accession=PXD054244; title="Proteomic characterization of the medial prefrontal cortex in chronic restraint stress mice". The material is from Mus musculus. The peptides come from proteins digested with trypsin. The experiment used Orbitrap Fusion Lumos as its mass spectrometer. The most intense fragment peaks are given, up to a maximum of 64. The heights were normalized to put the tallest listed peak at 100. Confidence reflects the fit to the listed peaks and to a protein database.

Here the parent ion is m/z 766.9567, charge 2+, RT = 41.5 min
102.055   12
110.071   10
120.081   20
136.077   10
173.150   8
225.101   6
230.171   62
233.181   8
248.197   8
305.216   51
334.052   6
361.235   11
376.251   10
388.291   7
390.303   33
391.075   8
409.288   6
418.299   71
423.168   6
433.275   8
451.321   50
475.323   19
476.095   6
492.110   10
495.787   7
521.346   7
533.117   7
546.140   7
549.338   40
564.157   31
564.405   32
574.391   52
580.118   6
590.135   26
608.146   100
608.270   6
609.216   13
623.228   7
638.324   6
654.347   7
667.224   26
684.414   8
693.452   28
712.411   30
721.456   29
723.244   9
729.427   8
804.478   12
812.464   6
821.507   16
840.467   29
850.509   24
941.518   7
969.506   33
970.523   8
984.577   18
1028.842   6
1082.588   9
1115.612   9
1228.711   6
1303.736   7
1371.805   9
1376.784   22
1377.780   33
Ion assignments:
* 451.321 = y1
* 564.405 = y2
* 693.452 = y3
* 821.507 = y4
* 984.577 = y5
* 1115.612 = y6
* 418.299 = b1
* 549.338 = b2
* 712.411 = b3
* 840.467 = b4
* 969.506 = b5
* 1082.588 = b6
* 804.478 = y4-NH3
* 390.303 = a1
* 521.346 = a2
* 684.414 = a3
* 812.464 = a4
* 423.168 = int. MYQ
* 102.055 = imm. E
* 136.077 = imm. Y
* 305.216 = intact tag
Peptide matches:
* (tmtpro)-LMYQELK(tmtpro) (prob. 99%)
PTMs: a TMTpro tag on the N-terminus and a TMTpro tag on K7; Elemental formula: C58[13C]14H119N11[15N]4O18S; Mass error: +3.9 ppm; Explained intensity: 43%; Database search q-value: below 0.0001; Protein match: 5'-3' exonuclease PLD3 (Pld3, O35405); Position in protein: 5-11; Stretches of unproven order: none